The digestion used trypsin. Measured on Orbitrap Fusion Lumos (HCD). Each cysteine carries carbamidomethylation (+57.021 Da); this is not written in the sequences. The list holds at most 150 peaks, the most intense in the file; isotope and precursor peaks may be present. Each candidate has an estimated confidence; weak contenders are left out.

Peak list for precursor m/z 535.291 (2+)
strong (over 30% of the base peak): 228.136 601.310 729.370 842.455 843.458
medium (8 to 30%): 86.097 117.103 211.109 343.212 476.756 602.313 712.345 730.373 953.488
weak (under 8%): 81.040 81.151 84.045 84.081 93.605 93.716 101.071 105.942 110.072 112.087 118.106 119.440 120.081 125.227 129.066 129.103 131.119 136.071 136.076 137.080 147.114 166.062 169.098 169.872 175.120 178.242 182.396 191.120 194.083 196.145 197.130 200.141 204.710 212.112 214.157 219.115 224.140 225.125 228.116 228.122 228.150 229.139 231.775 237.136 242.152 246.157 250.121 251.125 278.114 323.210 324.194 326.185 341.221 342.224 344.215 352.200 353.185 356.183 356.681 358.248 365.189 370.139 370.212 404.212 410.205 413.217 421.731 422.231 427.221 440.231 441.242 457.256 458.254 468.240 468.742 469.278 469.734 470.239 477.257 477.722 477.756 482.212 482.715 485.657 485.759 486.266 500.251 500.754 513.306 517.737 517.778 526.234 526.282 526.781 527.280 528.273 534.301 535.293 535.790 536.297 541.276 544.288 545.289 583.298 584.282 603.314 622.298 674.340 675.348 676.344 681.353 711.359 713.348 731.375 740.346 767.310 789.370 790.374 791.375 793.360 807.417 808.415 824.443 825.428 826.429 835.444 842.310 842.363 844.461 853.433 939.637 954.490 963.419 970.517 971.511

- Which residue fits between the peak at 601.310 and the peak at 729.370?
  The two peaks differ by 128.060; this matches glutamine (Q), residue mass 128.059.

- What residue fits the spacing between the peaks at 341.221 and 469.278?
  The observed gap, 128.057, agrees with the residue mass of glutamine (Q), 128.059.

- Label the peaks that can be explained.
  175.120	y_1 +R
246.157	y_2 +A
343.212	y_3 +P
457.256	y_4 +N
544.288	y_5 +S
601.310	y_6 +G
729.370	y_7 +Q
365.189	y_7^2
842.455	y_8 +I
421.731	y_8^2
970.517	y_9 +Q
485.759	y_9^2
228.136	b_2 +VQ
341.221	b_3 +I
469.278	b_4 +Q
326.185	y_3-NH3
440.231	y_4-NH3
583.298	y_6-H2O
584.282	y_6-NH3
711.359	y_7-H2O
712.345	y_7-NH3
356.183	y_7-H2O^2
825.428	y_8-NH3
413.217	y_8-NH3^2
953.488	y_9-NH3
476.756	y_9-H2O^2
211.109	b_2-NH3
323.210	b_3-H2O
324.194	b_3-NH3
200.141	a_2
526.781	precursor-NH3^2
535.293	precursor^2
169.098	int. PA
214.157	int. QI-CO
242.152	int. QI
370.212	int. QIQ
84.045	immonium Q-NH3
86.097	immonium L/I
101.071	immonium Q
112.087	immonium R-NH3
212.112	b_2-NH3 iso1
229.139	b_2 iso1
342.224	b_3 iso1
344.215	y_3 iso1
422.231	y_8^2 iso1
477.257	y_9-H2O^2 iso1
477.756	y_9-H2O^2 iso2
535.790	precursor^2 iso1
545.289	y_5 iso1
602.313	y_6 iso1
603.314	y_6 iso2
713.348	y_7-NH3 iso1
730.373	y_7 iso1
731.375	y_7 iso2
826.429	y_8-NH3 iso1
843.458	y_8 iso1
844.461	y_8 iso2
954.490	y_9-NH3 iso1

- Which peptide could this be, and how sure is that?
  VQIQGSNPAR
Match probability: 99%
Competing matches: n/a

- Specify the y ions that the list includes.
  y1, y2, y3, y4, y5, y6, y7, y8 and y9.

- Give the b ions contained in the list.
  b2, b3 and b4.

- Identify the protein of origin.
  GLPGLI family protein (CTM46_10965, A0A2D3LNA0), residues 96 to 105; number of other genes with the same peptide: 9.